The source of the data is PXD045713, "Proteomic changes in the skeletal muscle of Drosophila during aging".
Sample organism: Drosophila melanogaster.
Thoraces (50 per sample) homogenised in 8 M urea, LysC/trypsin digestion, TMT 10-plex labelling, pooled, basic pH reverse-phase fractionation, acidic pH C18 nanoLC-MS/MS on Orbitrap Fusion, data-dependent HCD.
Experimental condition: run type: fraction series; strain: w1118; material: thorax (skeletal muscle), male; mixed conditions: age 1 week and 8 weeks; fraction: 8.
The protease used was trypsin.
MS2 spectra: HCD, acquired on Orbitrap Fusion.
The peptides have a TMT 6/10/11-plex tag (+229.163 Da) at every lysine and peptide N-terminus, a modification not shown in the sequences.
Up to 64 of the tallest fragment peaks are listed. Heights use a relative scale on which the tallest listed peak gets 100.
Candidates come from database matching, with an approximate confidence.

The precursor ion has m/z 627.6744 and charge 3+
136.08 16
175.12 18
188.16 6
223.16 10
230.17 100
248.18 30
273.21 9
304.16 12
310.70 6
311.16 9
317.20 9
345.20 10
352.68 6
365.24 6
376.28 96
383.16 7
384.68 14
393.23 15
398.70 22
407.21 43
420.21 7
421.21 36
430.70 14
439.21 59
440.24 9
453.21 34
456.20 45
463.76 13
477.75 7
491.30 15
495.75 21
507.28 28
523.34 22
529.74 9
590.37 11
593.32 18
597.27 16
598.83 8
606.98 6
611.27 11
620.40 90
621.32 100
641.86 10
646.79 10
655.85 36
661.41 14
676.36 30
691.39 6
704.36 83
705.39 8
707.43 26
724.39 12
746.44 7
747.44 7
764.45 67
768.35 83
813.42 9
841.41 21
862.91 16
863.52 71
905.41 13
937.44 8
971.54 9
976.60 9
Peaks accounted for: y1 +K = 376.28, y2 +F = 523.34, y3 +P = 620.40, y3++ = 310.70, y4 +S = 707.43, y5 +G = 764.45, y6 +V = 863.52, y7 +I = 976.60, b1 +Y = 393.23, b2 +N = 507.28, b3 +N = 621.32, b4 +M[Oxidation] = 768.35, b5 +H = 905.41, b5++ = 453.21, y5-H2O = 746.44, b4-CH4SO = 704.36, b5-CH4SO = 841.41, a1 = 365.24, a3 = 593.32, imm. Y = 136.08, tag ion = 230.17
Top hit: YNNM[Oxidation]HIVGSPFK (firm)
Modifications: oxidation on M4; Chemical formula: C80[13C]8H135N19[15N]2O22S; Mass error: -0.4 ppm; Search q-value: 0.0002; Precursor neutral mass: 1880.001 Da; Residues the ladder does not order: none